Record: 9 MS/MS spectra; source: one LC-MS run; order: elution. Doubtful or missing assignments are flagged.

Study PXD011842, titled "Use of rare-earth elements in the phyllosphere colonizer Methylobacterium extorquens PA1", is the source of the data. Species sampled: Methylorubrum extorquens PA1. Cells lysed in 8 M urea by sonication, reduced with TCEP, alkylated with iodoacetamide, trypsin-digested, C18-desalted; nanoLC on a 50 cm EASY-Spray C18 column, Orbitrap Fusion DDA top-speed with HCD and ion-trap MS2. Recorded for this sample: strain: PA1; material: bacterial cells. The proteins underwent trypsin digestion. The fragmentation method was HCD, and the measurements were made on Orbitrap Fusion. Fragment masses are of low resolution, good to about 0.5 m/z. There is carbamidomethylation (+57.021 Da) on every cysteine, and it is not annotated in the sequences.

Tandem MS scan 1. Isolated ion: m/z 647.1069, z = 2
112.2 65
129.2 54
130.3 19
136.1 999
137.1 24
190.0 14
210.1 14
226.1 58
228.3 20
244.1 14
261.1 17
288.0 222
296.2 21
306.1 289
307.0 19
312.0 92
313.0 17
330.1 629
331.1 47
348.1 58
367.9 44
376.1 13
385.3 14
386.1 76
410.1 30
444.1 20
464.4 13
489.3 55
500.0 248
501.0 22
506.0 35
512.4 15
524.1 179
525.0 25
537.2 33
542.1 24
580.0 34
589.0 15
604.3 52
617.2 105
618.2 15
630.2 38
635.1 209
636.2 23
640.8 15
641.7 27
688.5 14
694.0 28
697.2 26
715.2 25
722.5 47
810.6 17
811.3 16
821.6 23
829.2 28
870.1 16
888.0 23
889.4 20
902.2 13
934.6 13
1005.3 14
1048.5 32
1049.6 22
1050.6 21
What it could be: no reliable match

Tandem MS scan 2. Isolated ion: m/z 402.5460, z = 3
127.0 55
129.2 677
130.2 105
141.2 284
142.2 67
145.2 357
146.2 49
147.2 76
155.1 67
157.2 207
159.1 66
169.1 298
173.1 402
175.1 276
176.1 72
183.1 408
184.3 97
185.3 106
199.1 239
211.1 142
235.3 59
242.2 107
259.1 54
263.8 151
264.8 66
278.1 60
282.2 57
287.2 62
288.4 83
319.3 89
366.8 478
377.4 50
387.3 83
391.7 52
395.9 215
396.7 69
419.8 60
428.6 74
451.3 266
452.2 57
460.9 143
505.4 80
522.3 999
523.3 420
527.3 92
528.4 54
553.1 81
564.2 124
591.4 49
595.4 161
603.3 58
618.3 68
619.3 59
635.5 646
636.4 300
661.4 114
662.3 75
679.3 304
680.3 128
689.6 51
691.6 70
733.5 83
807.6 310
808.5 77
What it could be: no confident match

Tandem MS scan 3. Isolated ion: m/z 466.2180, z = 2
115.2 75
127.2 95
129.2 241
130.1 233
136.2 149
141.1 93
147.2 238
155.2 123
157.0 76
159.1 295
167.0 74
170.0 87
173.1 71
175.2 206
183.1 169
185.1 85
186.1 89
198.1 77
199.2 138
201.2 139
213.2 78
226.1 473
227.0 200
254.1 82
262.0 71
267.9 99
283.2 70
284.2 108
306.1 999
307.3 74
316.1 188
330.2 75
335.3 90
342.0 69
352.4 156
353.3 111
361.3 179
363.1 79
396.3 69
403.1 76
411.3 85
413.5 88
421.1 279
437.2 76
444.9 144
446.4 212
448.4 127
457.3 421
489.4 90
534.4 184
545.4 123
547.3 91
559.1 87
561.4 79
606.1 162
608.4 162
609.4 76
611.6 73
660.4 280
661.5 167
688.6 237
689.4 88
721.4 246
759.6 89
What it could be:
1. QDGPLDMR, highly likely
Annotation: 157.0 [y1-H2O] | 175.2 [y1] | 226.1 [b2-H2O] | 267.9 [y4++] | 283.2 [b3-H2O] | 284.2 [b3-NH3] | 306.1 [y2] | 403.1 [y3-H2O] | 421.1 [y3] | 457.3 [prec-H2O++] | 534.4 [y4] | 608.4 [b6-H2O] | 688.6 [y6] | 689.4 [y6 M+1]

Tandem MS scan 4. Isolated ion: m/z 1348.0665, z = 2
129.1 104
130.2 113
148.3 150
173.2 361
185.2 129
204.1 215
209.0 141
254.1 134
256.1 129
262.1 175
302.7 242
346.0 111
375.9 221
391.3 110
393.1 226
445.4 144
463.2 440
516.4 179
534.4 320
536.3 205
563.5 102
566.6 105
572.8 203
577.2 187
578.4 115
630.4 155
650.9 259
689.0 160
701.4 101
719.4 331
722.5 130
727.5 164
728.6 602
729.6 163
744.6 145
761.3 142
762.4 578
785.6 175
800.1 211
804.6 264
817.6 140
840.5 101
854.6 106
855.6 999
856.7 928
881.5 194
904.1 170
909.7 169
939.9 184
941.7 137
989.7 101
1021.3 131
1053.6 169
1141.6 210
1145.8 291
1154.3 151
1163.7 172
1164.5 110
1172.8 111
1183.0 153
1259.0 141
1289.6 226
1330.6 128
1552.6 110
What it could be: none found

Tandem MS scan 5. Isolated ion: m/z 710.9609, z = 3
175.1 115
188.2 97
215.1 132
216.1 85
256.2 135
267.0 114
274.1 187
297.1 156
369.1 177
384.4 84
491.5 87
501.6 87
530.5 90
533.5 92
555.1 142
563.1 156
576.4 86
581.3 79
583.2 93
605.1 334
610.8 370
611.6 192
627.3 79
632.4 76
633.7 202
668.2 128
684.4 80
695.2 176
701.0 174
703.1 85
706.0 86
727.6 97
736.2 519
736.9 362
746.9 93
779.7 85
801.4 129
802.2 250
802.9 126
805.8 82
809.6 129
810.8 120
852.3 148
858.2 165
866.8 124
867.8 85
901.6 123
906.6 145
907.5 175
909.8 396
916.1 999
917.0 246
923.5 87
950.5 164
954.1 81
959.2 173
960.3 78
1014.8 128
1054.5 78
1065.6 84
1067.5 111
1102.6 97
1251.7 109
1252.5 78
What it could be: unknown

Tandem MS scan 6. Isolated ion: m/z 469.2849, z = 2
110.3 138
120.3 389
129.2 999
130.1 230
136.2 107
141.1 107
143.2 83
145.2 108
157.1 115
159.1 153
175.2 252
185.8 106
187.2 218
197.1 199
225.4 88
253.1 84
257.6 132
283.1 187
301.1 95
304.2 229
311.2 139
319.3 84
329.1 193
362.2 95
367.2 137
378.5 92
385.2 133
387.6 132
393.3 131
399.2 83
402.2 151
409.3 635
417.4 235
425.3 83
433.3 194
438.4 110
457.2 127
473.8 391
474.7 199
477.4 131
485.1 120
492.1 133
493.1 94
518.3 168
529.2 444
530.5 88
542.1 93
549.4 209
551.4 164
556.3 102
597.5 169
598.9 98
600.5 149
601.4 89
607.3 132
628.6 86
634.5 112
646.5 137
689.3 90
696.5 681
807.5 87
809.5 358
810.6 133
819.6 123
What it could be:
1. KLFFNLR, highly likely
Annotation: 120.3 [F immonium] | 157.1 [y1-H2O] | 175.2 [y1] | 385.2 [y3-NH3] | 402.2 [y3] | 518.3 [b4-H2O] | 549.4 [y4] | 696.5 [y5] | 809.5 [y6] | 810.6 [y6 M+1]

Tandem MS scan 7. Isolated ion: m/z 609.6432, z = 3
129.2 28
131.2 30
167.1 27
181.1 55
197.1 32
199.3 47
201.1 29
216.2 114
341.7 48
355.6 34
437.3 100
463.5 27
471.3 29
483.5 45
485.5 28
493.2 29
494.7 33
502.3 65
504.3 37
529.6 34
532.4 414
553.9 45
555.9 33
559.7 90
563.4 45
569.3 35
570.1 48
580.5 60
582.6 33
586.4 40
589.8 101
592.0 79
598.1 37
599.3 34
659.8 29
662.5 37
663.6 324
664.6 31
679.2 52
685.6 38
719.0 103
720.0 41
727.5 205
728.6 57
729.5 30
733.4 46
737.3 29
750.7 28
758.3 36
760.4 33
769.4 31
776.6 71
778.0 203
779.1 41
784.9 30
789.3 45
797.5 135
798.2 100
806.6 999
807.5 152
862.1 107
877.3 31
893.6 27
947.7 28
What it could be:
1. SQGTQFDVAFTSNLRR, highly likely
Annotation: 216.2 [b2] | 502.3 [b5] | 532.4 [y9++] | 589.8 [y10++] | 663.6 [y11++] | 727.5 [y12++] | 778.0 [y13++] | 797.5 [y14-H2O++] | 806.6 [y14++] | 893.6 [y7]

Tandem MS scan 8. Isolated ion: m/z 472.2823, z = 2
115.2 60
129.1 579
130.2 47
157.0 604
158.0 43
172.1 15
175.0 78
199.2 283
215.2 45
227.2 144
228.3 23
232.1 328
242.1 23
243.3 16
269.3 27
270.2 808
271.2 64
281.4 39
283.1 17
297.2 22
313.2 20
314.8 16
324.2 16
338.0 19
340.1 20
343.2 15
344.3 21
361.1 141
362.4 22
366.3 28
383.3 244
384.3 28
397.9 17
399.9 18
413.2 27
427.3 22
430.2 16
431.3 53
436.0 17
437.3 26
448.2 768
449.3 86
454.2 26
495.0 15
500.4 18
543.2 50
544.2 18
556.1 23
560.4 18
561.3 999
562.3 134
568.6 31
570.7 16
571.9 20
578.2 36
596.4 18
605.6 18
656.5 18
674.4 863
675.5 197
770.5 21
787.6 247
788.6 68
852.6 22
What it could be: no confident match

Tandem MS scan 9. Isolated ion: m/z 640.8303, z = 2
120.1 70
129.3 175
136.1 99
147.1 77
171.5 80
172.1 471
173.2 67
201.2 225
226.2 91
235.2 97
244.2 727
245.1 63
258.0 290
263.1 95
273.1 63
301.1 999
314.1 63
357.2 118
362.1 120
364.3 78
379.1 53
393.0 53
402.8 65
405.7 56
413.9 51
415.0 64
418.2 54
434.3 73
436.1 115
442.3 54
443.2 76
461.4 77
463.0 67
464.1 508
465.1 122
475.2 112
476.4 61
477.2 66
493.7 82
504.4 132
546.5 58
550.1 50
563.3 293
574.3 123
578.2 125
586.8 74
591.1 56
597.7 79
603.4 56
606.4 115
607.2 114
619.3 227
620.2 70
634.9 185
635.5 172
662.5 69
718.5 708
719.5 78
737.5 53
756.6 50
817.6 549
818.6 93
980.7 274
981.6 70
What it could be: none found